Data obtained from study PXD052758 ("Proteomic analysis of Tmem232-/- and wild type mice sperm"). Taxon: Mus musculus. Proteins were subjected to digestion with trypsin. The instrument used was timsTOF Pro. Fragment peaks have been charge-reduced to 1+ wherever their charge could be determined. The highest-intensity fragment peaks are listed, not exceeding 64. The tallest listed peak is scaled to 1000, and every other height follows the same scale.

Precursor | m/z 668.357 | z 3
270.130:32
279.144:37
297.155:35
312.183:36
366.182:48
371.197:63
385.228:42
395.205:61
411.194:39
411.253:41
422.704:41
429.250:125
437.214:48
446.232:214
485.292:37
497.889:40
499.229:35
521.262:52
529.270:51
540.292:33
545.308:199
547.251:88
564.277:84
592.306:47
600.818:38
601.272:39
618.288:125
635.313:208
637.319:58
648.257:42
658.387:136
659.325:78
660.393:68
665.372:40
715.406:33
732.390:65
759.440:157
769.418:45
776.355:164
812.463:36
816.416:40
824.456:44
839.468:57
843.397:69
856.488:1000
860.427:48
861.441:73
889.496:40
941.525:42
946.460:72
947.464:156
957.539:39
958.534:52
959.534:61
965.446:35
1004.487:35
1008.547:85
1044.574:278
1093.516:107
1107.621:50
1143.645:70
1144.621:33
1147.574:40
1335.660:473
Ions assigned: 297.155 -> internal-APQ, 446.232 -> y4, 545.308 -> y5, 547.251 -> b4-NH3, 564.277 -> b4, 618.288 -> b5-NH3, 635.313 -> b5, 658.387 -> y6, 759.440 -> y7, 839.468 -> y8-NH3, 843.397 -> b7-NH3, 856.488 -> y8, 860.427 -> b7, 957.539 -> y9, 1044.574 -> y10, 1143.645 -> y11, 1147.574 -> b10
Interpretation: YTQK[+43.0058]APQVSTPTLVEAAR
Probability: 85%
Modified residues: carbamylation on K4 | Molecular formula: C87H143N25O29 | Theoretical neutral mass: 2002.0484 Da | Matched intensity: 49% | Cleavages seen: 10 of 17 | Source protein: Albumin (Alb, P07724) | Location: 435-452 | Protein's organism: Mus musculus | Measured neutral mass: 2002.049 Da | Residues the ladder does not order: Y1-K4, P6-Q7, E15-R18